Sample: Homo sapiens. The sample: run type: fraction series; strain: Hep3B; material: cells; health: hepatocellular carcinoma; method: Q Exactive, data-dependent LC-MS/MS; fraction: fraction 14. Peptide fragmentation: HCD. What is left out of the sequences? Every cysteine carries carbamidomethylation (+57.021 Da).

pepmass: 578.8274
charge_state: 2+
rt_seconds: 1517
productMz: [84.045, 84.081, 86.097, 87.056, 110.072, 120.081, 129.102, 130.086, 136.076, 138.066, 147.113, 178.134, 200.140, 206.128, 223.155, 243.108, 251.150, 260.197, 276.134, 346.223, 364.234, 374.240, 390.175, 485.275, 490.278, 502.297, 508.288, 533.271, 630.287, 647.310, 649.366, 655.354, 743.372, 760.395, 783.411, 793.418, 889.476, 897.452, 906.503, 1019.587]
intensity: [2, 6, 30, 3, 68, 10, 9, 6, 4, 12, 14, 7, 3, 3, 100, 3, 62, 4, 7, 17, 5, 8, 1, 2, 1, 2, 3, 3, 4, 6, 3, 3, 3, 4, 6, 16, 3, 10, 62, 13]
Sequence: HILGSFQNIK [very strong, 99%]
Chemical formula: C53H85N15O14 | Theoretical neutral mass: 1155.6400 Da | Intensity explained: 91% | Cleavages seen: 8 of 9 | From protein: RNA-binding protein PNO1 (PNO1, Q9NRX1) | Location: 210-219 | Precursor neutral mass: 1155.640 Da | Residues whose order the peaks leave open: G4-S5
Annotation: Imm-Q-NH3 at 84.05, Imm-K-NH3 at 84.08, Imm-L/I at 86.10, Imm-N at 87.06, Imm-H at 110.07, Imm-F at 120.08, y1-H2O at 129.10, y1-NH3 at 130.09, y1 at 147.11, a2 at 223.16, internal QN at 243.11, b2 at 251.15, y2 at 260.20, internal FQ at 276.13, b3-H2O at 346.22, b3 at 364.23, y3 at 374.24, internal FQN at 390.18, y4-NH3 at 485.28, b5-H2O at 490.28, y4 at 502.30, b5 at 508.29, y5 at 649.37, b6 at 655.35, b7 at 783.41, y7 at 793.42, y8-NH3 at 889.48, b8 at 897.45, y8 at 906.50, y9 at 1019.59